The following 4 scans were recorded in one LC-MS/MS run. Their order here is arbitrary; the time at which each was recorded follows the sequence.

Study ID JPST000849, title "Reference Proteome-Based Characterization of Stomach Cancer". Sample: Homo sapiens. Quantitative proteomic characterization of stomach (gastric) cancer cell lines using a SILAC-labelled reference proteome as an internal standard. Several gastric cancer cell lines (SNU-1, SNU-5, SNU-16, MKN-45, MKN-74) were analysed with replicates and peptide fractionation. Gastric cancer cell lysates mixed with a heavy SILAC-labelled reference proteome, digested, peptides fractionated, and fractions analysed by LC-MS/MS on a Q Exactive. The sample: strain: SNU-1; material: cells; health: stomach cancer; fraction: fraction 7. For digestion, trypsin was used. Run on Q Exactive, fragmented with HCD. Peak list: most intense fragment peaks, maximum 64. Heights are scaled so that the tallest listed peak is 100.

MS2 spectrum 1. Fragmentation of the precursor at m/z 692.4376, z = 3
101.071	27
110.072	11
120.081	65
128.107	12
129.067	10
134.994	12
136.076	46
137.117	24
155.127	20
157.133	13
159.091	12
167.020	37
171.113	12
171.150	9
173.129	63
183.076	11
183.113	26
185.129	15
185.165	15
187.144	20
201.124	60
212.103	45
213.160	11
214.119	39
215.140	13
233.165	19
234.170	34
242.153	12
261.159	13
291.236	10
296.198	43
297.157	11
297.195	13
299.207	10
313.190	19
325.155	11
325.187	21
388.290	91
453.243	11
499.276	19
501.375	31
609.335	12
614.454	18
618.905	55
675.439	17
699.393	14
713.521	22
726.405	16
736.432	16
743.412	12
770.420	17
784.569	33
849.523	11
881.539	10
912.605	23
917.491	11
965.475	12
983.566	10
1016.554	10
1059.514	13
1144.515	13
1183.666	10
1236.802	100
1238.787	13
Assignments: 155.127 [y1+]; 291.236 [y2+]; 388.290 [y3+]; 501.375 [y4+]; 614.454 [y5+]; 713.521 [y6+]; 784.569 [y7+]; 912.605 [y8+]; 1236.802 [y11+]; 618.905 [y11++]; 675.439 [y12++]; 881.539 [y17++]; 201.124 [b2+]; 726.405 [b8+]; 137.117 [y1-H2O+]; 183.113 [b2-H2O+]; 296.198 [b3-H2O+]; 609.335 [b7-H2O+]; 173.129 [a2+]; 157.133 [IA-CO internal]; 171.113 [AV internal]; 185.129 [IA internal]; 185.165 [VL-CO internal]; 187.144 [TI-CO internal]; 212.103 [PN internal]; 213.160 [VL internal]; 214.119 [GGV internal]; 215.140 [TI internal]; 234.170 [PK(+8) internal]; 325.187 [LPN internal]; 453.243 [PNIQ internal]; 101.071 [immonium Q]
Best match: VTIAQGGVLPNIQAVLLPK(+8)K(+8)
Confidence: near certain
Lower-ranked matches: none
tR = 93.6 min

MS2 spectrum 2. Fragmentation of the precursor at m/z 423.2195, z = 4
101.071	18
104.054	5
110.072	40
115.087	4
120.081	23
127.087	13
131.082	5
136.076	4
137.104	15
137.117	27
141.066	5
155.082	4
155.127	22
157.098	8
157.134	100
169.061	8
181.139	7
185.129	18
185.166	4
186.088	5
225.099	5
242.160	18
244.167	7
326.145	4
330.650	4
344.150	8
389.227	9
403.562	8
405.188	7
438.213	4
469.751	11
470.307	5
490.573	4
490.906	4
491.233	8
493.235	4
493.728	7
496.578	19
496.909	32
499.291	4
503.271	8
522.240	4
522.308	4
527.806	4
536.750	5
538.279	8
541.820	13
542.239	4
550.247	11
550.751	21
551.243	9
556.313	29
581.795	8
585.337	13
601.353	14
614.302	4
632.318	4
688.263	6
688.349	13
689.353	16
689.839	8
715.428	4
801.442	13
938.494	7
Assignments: 155.127 [y1+]; 242.160 [y2+]; 389.227 [y3+]; 503.271 [y4+]; 688.349 [y6+]; 801.442 [y7+]; 938.494 [y8+]; 469.751 [y8++]; 538.279 [y9++]; 581.795 [y10++]; 632.318 [y11++]; 185.129 [b2+]; 137.117 [y1-H2O+]; 614.302 [y5-NH3+]; 157.134 [a2+]; 186.088 [QG internal]; 225.099 [SH internal]; 326.145 [TSH internal]; 101.071 [immonium Q]; 110.072 [immonium H]; 120.081 [immonium F]
Best match: AIQGGTSHHLGQNFSK(+8)
Confidence: near certain
Lower-ranked matches: none
tR = 24.4 min

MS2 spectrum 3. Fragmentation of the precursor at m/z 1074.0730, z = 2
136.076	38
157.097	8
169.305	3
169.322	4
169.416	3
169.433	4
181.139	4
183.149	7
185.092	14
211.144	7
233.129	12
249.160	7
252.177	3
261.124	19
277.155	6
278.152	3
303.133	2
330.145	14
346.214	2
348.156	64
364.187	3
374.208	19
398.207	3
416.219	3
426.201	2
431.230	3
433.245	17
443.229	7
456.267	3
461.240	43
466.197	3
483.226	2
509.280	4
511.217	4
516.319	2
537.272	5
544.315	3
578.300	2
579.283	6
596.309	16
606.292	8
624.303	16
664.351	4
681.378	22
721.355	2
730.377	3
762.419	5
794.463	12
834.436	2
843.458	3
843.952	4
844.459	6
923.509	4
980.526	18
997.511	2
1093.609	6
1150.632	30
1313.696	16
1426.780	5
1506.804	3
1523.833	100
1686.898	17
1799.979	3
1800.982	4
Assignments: 181.139 [y1+]; 252.177 [y2+]; 456.267 [y4+]; 681.378 [y6+]; 794.463 [y7+]; 923.509 [y8+]; 980.526 [y9+]; 1093.609 [y10+]; 1150.632 [y11+]; 1313.696 [y12+]; 1426.780 [y13+]; 1523.833 [y14+]; 762.419 [y14++]; 1686.898 [y15+]; 843.952 [y15++]; 1799.979 [y16+]; 185.092 [b2+]; 348.156 [b3+]; 461.240 [b4+]; 624.303 [b5+]; 721.355 [b6+]; 834.436 [b7+]; 997.511 [b8+]; 664.351 [y6-NH3+]; 1506.804 [y14-NH3+]; 330.145 [b3-H2O+]; 443.229 [b4-H2O+]; 606.292 [b5-H2O+]; 157.097 [a2+]; 433.245 [a4+]; 596.309 [a5+]; 183.149 [PL-CO internal]; 211.144 [PL internal]; 233.129 [PY-CO internal]; 249.160 [YL-CO internal]; 261.124 [PY internal]; 277.155 [YL internal]; 374.208 [PYL internal]; 431.230 [PLYG internal]; 537.272 [PYLY internal]; 544.315 [PLYGL internal]; 136.076 [immonium Y]; 844.459 [y15++ iso1]; 1800.982 [y16+ iso1]
Best match: SPYLYPLYGLGELPQGFAR(+6)
Confidence: near certain
Lower-ranked matches: none
tR = 98.9 min

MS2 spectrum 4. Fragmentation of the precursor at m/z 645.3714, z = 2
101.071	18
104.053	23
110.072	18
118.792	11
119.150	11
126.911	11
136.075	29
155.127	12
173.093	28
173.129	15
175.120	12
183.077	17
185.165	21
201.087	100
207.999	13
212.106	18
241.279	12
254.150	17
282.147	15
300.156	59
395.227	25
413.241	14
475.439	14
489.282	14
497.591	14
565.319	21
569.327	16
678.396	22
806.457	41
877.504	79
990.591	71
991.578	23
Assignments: 155.127 [y1+]; 565.319 [y5+]; 678.396 [y6+]; 806.457 [y7+]; 877.504 [y8+]; 990.591 [y9+]; 201.087 [b2+]; 300.156 [b3+]; 413.241 [b4+]; 183.077 [b2-H2O+]; 282.147 [b3-H2O+]; 395.227 [b4-H2O+]; 173.093 [a2+]; 101.071 [immonium Q]; 110.072 [immonium H]
Best match: EAVIAQISSHVK(+8)
Confidence: near certain
Lower-ranked matches: none
tR = 58.0 min